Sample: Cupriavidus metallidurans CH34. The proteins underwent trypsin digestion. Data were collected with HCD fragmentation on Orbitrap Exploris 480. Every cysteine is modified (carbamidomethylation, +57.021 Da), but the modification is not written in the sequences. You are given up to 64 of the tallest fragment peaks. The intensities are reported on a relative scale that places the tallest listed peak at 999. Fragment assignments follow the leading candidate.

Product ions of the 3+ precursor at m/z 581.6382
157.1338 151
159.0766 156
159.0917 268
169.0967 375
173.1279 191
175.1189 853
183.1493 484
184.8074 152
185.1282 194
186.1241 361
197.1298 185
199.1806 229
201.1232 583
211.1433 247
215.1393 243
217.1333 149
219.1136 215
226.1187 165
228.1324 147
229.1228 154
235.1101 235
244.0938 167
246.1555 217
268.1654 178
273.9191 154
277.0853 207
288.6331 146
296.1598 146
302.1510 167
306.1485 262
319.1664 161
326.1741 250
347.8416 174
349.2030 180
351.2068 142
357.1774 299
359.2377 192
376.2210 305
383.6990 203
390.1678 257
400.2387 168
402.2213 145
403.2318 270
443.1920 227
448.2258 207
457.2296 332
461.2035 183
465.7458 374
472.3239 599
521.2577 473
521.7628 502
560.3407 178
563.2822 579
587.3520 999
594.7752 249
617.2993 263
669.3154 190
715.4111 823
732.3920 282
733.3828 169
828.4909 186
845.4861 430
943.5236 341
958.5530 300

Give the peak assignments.
ion	m/z
y1	175.12
y2	246.16
y3	359.24
y4	472.32
y5	587.35
y6	715.41
y7	828.49
y8	943.52
b4	461.20
y6-H2O^2+	349.20
b3-H2O	296.16
b4-H2O	443.19
internal DIQ	357.18
internal LM(ox)E	390.17

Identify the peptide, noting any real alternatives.
EALM(ox)EPIDIQDLLAR
P(correct): 0.99
Next best: none

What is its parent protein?
Fumarate hydratase class I (fumA, Q1LL24), residues 221 to 235.